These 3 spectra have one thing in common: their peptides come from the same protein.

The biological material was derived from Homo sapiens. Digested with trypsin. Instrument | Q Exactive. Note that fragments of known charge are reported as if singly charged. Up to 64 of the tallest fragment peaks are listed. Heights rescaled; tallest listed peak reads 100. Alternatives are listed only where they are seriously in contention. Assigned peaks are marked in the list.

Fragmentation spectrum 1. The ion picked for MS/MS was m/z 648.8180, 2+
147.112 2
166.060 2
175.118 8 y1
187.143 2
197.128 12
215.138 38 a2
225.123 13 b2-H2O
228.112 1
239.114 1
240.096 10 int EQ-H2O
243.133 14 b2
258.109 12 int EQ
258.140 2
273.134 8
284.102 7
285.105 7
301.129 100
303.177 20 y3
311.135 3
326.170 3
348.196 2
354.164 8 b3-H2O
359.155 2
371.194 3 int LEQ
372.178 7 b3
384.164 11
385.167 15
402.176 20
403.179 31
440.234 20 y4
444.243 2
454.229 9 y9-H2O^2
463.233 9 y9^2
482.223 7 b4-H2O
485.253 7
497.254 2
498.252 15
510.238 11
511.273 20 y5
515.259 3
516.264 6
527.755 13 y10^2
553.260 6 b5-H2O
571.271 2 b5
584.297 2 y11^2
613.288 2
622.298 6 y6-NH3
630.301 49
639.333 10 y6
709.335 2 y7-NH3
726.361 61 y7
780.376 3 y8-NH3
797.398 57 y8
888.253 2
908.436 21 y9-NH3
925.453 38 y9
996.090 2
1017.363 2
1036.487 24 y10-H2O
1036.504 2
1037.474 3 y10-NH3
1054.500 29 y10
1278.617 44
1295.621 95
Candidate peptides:
1. ELEQASQAHGAR	secure

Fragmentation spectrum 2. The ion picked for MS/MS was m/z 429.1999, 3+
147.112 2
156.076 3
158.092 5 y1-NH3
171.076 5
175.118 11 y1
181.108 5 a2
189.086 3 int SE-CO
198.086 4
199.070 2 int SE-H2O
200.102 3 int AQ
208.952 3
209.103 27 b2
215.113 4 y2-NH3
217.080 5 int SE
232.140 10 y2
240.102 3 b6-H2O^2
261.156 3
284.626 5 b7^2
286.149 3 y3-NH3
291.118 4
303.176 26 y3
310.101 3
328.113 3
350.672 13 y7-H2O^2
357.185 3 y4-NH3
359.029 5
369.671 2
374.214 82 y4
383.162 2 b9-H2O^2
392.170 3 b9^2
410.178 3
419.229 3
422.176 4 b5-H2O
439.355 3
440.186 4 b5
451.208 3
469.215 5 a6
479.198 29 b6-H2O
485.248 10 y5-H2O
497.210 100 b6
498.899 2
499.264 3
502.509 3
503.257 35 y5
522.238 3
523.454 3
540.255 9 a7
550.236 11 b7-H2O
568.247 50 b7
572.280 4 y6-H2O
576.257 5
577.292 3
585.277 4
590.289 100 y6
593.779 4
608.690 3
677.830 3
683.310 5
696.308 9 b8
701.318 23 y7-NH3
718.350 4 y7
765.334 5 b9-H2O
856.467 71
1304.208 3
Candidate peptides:
1. HASGSGAQSEAAGR	secure

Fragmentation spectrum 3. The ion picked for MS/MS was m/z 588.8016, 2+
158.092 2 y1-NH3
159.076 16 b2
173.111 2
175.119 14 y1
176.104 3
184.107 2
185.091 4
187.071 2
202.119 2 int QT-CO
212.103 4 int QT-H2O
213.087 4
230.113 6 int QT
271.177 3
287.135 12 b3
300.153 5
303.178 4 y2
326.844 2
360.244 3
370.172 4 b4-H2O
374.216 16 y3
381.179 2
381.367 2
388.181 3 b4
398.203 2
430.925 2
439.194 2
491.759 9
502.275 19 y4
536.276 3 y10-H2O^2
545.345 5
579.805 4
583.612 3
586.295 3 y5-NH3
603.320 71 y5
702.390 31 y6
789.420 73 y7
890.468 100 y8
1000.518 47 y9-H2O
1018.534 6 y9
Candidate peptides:
1. SAQTSVTQAQR	secure

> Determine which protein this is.
Nuclear mitotic apparatus protein 1 (NUMA1, Q14980).